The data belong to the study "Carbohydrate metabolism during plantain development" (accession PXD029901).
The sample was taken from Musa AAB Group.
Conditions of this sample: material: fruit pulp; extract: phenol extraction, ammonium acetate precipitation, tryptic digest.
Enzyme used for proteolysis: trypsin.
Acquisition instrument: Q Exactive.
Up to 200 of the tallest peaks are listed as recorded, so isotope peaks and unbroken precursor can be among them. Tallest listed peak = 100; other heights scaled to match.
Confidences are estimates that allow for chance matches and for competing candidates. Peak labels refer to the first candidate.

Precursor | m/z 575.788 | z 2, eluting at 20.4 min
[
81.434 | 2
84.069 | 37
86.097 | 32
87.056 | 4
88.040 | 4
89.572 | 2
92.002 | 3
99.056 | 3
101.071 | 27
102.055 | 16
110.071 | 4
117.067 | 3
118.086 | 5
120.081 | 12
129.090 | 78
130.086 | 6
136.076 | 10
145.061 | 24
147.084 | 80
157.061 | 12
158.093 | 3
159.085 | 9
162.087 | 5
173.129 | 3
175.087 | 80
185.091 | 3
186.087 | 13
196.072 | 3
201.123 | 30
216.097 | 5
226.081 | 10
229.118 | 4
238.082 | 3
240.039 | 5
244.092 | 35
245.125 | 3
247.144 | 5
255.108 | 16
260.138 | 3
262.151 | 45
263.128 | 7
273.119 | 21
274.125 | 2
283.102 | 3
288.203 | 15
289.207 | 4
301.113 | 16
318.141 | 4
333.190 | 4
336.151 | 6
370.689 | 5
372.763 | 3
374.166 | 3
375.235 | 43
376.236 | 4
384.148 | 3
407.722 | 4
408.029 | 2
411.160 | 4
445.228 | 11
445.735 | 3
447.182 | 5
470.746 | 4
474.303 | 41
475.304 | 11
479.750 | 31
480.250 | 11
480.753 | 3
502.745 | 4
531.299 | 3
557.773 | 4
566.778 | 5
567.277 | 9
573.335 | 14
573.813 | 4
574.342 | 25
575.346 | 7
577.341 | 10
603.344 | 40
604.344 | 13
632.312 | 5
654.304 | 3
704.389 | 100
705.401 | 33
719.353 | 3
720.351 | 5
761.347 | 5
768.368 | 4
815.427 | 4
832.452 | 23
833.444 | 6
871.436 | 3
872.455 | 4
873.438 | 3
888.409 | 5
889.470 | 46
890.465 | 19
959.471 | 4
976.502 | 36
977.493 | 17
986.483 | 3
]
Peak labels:
y2	262.151
y3	375.235
y4	474.303
y5	603.344
y6	704.389
y7	832.452
y8	889.470
y9	976.502
b5	447.182
y1-NH3	158.093
y2-NH3	245.125
y7-NH3	815.427
y7-H2O++	407.722
y8-NH3	872.455
y9-NH3	959.471
y9-H2O++	479.750
b2-H2O	157.061
b3-H2O	244.092
b4-H2O	301.113
p-H2O++	566.778
p-NH3++	567.277
SG-CO internal	117.067
SG internal	145.061
LS-CO internal	173.129
GQ internal	186.087
LS internal	201.123
EV internal	229.118
SGQ-H2O internal	255.108
SGQ internal	273.119
SGQT internal	374.166
Imm-L/I	86.097
Imm-Q	101.071
Imm-E	102.055
SGQ internal M+1	274.125
y3 M+1	376.236
y4 M+1	475.304
y9-H2O++ M+1	480.250
y9-H2O++ M+2	480.753
y5 M+1	604.344
y8 M+1	890.465
Candidate: SSSGQTEVLSR (confidence 99%)
PTMs: none
Theoretical neutral mass: 1149.5626 Da
Explained intensity: 55%